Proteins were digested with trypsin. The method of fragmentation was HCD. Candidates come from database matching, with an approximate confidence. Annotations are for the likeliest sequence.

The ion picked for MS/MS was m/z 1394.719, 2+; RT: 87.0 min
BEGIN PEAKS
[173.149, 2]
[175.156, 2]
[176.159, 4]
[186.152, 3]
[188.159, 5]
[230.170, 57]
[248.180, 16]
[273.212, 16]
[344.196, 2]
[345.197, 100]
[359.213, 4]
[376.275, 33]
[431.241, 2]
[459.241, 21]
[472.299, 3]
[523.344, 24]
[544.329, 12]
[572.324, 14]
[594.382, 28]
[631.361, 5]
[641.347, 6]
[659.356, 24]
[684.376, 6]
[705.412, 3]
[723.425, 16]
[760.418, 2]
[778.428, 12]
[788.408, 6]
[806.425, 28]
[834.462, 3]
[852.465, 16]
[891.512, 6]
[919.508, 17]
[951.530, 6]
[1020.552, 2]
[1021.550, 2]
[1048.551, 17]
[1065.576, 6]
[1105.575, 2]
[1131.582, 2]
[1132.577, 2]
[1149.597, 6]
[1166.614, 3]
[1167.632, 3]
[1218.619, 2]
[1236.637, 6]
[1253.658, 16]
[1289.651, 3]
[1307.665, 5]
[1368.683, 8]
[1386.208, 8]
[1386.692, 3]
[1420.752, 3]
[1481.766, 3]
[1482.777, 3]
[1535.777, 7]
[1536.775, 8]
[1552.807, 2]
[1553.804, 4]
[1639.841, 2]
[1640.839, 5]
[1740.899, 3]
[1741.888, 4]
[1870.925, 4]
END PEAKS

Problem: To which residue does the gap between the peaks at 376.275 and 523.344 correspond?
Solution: The gap amounts to 147.069; the matching residue is phenylalanine (F) at residue mass 147.068.

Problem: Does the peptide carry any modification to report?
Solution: Yes, report a TMT 6/10/11-plex tag on the N-terminus, deamidation on N1 and a TMT 6/10/11-plex tag on K21.

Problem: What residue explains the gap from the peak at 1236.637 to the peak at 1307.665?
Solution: The spacing comes out at 71.028. That corresponds to alanine (A), residue mass 71.037.

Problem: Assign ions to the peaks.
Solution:
| m/z | ion |
|---|---|
| 376.275 | y1 +K[TMT6plex] |
| 523.344 | y2 +F |
| 594.382 | y3 +A |
| 723.425 | y4 +E |
| 852.465 | y5 +E |
| 951.530 | y6 +V |
| 1065.576 | y7 +N |
| 1253.658 | y9 +ST |
| 1368.683 | y10 +D |
| 1481.766 | y11 +L |
| 1552.807 | y12 +A |
| 1639.841 | y13 +S |
| 1740.899 | y14 +T |
| 345.197 | b1 +[TMT6plex]-N[Deamidated] |
| 459.241 | b2 +N |
| 572.324 | b3 +L |
| 659.356 | b4 +S |
| 806.425 | b5 +F |
| 919.508 | b6 +I |
| 1048.551 | b7 +E |
| 1149.597 | b8 +T |
| 1236.637 | b9 +S |
| 1307.665 | b10 +A |
| 1420.752 | b11 +L |
| 1535.777 | b12 +D |
| 705.412 | y4-H2O |
| 834.462 | y5-H2O |
| 641.347 | b4-H2O |
| 788.408 | b5-H2O |
| 1131.582 | b8-H2O |
| 1132.577 | b8-NH3 |
| 1218.619 | b9-H2O |
| 1289.651 | b10-H2O |
| 431.241 | a2 |
| 544.329 | a3 |
| 631.361 | a4 |
| 778.428 | a5 |
| 891.512 | a6 |
| 1020.552 | a7 |
| 1386.208 | prec-NH3^2 |
| 230.170 | cleaved tag |
| 1021.550 | a7+i |
| 1482.777 | y11+i |
| 1536.775 | b12+i |
| 1553.804 | y12+i |
| 1741.888 | y14+i |

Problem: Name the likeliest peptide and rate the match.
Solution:
1. [TMT6plex]-N[Deamidated]NLSFIETSALDSTNVEEAFK[TMT6plex] (95%)
2. [TMT6plex]-NN[Deamidated]LSFIETSALDSTNVEEAFK[TMT6plex] (5%)
Same sequence; the site is what is uncertain.

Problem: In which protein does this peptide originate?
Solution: Ras-related protein Rab-11B (RAB11B, Q15907, Homo sapiens), residues 146 to 166 (not unique: other genes encoding it, 1).